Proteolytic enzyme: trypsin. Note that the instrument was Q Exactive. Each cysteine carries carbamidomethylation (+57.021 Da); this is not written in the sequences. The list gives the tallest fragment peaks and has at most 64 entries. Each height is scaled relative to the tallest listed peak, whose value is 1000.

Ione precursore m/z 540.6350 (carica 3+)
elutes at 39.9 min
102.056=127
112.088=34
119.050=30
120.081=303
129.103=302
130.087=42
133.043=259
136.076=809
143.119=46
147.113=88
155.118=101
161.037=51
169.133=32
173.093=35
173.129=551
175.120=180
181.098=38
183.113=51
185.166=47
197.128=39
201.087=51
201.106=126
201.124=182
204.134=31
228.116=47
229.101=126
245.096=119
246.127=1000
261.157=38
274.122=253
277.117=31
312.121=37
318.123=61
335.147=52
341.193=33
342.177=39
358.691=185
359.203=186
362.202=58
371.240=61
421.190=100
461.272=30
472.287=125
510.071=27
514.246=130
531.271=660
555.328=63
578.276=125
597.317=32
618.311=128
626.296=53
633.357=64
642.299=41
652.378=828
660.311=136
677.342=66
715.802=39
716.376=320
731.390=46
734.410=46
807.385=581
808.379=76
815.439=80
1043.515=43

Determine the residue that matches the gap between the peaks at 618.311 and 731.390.
A gap of 113.079 fits leucine or isoleucine (L/I), residue mass 113.084.

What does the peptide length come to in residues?
Residue count: 16.

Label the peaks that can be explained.
147.113 y1 +K, 204.134 y2 +G, 261.157 y3 +G, 362.202 y4 +T, 246.127 y5++ +E, 578.276 y6 +S, 677.342 y7 +V, 618.311 b6, 731.390 b7 +I, 129.103 y1-H2O, 130.087 y1-NH3, 173.093 y4-NH3++, 660.311 y7-NH3, 201.087 b4-NH3++, 102.056 Imm-E

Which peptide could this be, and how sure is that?
SKSDTVIVIVSETGGK, 99%

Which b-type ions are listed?
b6 and b7.